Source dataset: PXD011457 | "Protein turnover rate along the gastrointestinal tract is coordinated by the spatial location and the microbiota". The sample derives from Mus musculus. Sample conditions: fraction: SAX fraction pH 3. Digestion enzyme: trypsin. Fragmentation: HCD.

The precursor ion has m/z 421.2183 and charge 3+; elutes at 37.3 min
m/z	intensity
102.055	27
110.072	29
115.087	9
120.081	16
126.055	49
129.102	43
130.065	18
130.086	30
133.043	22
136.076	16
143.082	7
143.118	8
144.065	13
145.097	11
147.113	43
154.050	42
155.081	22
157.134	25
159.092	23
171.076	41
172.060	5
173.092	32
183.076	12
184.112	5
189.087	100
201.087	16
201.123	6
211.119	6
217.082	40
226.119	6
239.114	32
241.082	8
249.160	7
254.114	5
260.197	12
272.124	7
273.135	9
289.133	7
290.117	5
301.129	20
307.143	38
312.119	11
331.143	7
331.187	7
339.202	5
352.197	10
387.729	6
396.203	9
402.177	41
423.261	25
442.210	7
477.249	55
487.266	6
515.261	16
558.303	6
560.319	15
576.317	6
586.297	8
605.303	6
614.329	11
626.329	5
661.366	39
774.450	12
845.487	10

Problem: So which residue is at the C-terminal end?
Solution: Lysine, K.

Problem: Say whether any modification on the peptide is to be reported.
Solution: Modifications to report: none.

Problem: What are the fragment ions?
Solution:
- 147.113: y1
- 260.197: y2
- 423.261: y3
- 560.319: y4
- 661.366: y5
- 331.187: y5²⁺
- 774.450: y6
- 387.729: y6²⁺
- 845.487: y7
- 217.082: b2
- 129.102: y1-H2O
- 130.086: y1-NH3
- 189.087: a2
- 254.114: int. EAA-H2O
- 272.124: int. EAA
- 352.197: int. ITH
- 402.177: int. THY
- 515.261: int. ITHY
- 102.055: Imm-E
- 110.072: Imm-H
- 136.076: Imm-Y

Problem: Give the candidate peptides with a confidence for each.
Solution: SEEAAITHYLK, probability 0.99